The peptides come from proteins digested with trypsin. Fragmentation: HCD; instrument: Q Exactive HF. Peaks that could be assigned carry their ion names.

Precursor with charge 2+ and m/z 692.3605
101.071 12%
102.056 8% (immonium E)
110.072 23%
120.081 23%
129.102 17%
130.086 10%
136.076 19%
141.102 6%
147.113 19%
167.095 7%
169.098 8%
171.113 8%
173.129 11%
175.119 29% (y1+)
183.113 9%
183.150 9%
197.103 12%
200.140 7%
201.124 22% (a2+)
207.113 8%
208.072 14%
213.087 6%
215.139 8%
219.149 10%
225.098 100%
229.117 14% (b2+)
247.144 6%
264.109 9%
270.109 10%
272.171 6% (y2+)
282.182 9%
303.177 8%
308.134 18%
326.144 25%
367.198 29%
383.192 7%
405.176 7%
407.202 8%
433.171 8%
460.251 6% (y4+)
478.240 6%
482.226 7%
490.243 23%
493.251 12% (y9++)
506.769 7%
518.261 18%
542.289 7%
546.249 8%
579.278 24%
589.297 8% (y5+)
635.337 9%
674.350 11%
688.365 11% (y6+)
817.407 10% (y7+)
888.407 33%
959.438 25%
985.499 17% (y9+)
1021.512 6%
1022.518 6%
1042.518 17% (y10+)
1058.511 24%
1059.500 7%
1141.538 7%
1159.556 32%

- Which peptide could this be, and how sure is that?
  IDLGPAEVESTPR (very strong)
Likely co-fragmented peptide: SHTVAPWDWER (2+), giving b2+ at 225.098, b3+ at 326.144, y3+ at 490.243, y6+ at 888.407, y7+ at 959.438, y8+ at 1058.511, y9+ at 1159.556